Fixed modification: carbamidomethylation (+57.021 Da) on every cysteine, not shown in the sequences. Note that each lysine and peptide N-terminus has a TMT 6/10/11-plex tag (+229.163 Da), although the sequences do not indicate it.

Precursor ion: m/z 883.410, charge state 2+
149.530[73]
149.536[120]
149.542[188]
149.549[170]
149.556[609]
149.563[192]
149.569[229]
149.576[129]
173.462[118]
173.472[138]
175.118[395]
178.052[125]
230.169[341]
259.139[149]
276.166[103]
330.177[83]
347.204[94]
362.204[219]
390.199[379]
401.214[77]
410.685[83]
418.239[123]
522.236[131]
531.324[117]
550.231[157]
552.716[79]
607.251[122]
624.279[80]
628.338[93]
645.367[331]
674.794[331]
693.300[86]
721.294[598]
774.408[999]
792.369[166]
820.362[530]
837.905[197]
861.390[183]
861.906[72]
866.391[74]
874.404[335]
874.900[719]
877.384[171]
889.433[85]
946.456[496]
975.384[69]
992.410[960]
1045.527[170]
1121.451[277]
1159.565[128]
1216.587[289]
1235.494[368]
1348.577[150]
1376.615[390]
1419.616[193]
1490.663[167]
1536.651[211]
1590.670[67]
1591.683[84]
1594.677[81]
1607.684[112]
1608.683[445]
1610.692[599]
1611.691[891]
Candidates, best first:
- CCGNVGDENLAATR (firm, 99%)
Elemental formula: C66[13C]4H117N22[15N]O26S2
Calculated monoisotopic mass: 1764.8086 Da
Share of listed intensity explained: 64%
Backbone bonds with an ion: 13 of 13
Organism: Chaetomium thermophilum
Neutral mass: 1764.805 Da
Order not fixed by the main ion series: none
Ions assigned:
y7	774.408
b7	992.410
parent-NH3++	874.900
b4	721.294
b5	820.362
y9	946.456
y1	175.118
y13	1376.615
b1	390.199
b9	1235.494
intact tag	230.169
parent-H2O++	874.404
y6	645.367
y12	1216.587
b8	1121.451
a1	362.204
b11	1419.616
b6	877.384
y10	1045.527
b12	1490.663
a5	792.369
b2	550.231
b10	1348.577
y2-NH3	259.139
a2	522.236
y11	1159.565
y4	418.239
b3	607.251
y5	531.324
y2	276.166
y3	347.204
y6-NH3	628.338
a4	693.300
y8	889.433
y3-NH3	330.177
y4-NH3	401.214
b7-NH3	975.384

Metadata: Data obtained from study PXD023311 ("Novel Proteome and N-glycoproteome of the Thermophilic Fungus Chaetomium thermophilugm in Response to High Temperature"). The material is from Thermochaetoides thermophila. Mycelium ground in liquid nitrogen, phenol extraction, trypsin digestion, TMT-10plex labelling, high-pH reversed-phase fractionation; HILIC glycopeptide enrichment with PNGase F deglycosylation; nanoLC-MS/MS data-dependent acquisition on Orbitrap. Sample details: strain: CGMCC 3.17990; material: mycelium; medium: CCM medium; time: 3 days growth; temperature: 30, 50 and 55 °C mixed in one TMT set; fraction: 5. Cleavage enzyme: trypsin. The instrument in this experiment was Q Exactive Plus; ions were fragmented by HCD.